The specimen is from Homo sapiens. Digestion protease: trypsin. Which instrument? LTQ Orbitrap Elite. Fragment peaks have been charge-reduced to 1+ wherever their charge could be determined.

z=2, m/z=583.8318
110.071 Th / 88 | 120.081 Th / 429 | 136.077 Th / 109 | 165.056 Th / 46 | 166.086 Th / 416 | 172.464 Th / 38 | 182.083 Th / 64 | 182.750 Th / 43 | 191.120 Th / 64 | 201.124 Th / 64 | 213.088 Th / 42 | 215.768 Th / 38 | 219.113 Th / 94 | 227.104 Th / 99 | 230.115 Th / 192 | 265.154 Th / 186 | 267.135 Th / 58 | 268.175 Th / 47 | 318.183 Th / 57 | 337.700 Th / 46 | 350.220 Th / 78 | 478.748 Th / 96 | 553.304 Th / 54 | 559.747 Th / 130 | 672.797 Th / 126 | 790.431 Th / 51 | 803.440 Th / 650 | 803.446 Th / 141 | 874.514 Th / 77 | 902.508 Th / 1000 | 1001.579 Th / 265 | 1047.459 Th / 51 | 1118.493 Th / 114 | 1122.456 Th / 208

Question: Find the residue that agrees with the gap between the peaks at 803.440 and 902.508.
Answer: The two peaks differ by 99.068; this matches valine (V), residue mass 99.068.

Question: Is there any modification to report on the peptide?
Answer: No reportable modification.

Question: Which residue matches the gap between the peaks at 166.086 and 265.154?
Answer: A difference of 99.068 is observed; it matches valine (V), residue mass 99.068.

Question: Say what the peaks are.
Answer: 110.071 = H immonium, 120.081 = F immonium, 166.086 = y1, 265.154 = y2, 337.700 = b7^2+, 350.220 = b3, 803.440 = b8, 874.514 = a9, 902.508 = b9, 1001.579 = b10

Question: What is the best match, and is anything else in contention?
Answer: LVHPGVAEVVF
Confidence in the match: very strong, 99%
Could also be: none

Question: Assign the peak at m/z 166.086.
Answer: Peak at m/z 166.086, assigned y1: the last residue (F), charge 1+.

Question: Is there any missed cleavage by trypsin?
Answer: Count: 0.